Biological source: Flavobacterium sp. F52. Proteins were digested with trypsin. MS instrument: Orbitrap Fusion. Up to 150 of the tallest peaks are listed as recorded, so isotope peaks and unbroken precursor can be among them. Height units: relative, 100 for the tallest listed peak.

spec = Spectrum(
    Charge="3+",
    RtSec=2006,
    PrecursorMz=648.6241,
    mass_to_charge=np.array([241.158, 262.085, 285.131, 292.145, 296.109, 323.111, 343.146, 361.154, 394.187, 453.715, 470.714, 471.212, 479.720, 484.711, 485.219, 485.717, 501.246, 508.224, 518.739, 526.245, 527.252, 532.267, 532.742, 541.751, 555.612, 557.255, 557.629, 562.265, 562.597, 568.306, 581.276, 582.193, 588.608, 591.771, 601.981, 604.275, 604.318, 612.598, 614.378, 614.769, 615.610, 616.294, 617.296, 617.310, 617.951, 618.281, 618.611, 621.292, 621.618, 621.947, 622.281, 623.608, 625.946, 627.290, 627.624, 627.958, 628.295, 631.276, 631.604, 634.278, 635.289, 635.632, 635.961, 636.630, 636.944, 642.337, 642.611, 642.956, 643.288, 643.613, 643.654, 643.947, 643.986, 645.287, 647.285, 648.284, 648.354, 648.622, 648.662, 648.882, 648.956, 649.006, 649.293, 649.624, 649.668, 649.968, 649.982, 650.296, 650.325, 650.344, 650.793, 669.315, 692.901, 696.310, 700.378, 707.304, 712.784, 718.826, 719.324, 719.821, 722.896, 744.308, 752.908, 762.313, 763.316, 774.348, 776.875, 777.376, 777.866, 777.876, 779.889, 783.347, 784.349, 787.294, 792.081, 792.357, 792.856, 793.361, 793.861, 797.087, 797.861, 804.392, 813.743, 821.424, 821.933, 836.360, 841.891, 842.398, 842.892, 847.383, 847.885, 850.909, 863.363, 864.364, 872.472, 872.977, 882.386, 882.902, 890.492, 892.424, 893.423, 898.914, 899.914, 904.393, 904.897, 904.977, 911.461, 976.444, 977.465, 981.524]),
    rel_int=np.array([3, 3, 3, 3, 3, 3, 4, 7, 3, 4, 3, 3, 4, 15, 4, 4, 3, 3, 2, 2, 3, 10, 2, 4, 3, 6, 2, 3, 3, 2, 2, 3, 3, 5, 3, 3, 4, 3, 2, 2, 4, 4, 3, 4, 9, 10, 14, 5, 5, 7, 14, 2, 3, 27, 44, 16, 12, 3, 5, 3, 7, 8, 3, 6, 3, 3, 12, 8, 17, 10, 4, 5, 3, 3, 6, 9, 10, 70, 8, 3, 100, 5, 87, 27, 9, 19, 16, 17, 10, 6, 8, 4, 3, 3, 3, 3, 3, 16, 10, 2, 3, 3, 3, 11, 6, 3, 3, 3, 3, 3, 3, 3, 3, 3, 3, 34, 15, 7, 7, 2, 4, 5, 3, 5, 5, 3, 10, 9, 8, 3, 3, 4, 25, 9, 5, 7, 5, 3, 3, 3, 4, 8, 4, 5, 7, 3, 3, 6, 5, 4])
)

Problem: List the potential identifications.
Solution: M(+15.99)NVFHWHLTDDNGWR [99%]

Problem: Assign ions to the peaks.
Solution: 532.267 y4, 762.313 y6, 863.363 y7, 976.444 y8, 557.255 y9(2+), 718.826 y11(2+), 792.357 y12(2+), 841.891 y13(2+), 898.914 y14(2+), 262.085 b2, 361.154 b3, 508.224 b4, 645.287 b5, 484.711 b7(2+), 591.771 b9(2+), 744.308 y6-H2O, 479.720 y8-H2O(2+), 343.146 b3-H2O, 532.742 b8-NH3(2+), 627.290 parent-CH4SO(3+), 642.611 parent-H2O(3+), 642.956 parent-NH3(3+), 648.622 parent(3+), 471.212 internal-FHW, 627.624 parent-CH4SO(3+) M+1, 627.958 parent-CH4SO(3+) M+2, 628.295 parent-CH4SO(3+) M+3, 643.288 parent-NH3(3+) M+1, 648.956 parent(3+) M+1, 649.293 parent(3+) M+2, 649.624 parent(3+) M+3, 719.324 y11(2+) M+1, 719.821 y11(2+) M+2, 763.316 y6 M+1, 792.856 y12(2+) M+1, 793.361 y12(2+) M+2, 793.861 y12(2+) M+3, 842.398 y13(2+) M+1, 842.892 y13(2+) M+2, 864.364 y7 M+1